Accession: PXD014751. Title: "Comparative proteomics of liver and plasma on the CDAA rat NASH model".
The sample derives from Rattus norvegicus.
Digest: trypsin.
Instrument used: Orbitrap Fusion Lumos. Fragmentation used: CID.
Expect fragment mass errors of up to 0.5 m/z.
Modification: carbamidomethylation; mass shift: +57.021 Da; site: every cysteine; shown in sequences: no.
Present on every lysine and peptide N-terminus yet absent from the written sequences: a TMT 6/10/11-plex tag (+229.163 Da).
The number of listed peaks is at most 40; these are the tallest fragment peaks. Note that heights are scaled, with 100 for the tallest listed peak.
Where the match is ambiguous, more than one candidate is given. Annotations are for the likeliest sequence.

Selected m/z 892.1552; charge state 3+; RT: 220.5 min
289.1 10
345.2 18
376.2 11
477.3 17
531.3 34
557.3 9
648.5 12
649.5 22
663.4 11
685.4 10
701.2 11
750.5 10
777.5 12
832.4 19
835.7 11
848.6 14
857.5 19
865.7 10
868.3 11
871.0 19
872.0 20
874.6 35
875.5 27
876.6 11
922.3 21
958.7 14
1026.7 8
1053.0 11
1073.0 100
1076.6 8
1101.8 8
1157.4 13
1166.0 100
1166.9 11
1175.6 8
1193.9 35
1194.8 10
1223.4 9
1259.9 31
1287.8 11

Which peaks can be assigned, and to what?
- 289.1: y2 +NR
- 531.3: y4 +LE
- 1287.8: y9
- 701.2: y10 2+ +L
- 750.5: y11 2+ +V
- 922.3: y14 2+ +PFV
- 1053.0: y16 2+ +NF
- 1166.0: y18 2+ +PE
- 777.5: y18 3+
- 345.2: b1 +D
- 685.4: b4 +PEN
- 832.4: b5 +F
- 1076.6: b7 +PF
- 1175.6: b8 +V
- 958.7: b13 2+
- 1073.0: b15 2+ +ID
- 1193.9: b17 2+ +LE

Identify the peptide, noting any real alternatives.
DPENFPFVVLGNKIDLENR
Confidence: high

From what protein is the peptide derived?
Ras-related protein Rab-7a (Rab7a, P09527), residues 114 to 132; the same sequence is also encoded elsewhere (other genes: 1).

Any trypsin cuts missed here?
Uncut after K13; total 1.

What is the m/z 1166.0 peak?
What appears at m/z 1166.0 is y18 2+, namely the last 18 residues (PENFPFVVLGNKIDLENR), charge 2+.

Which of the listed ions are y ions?
y2, y4, y9, y10, y11, y14, y16 and y18.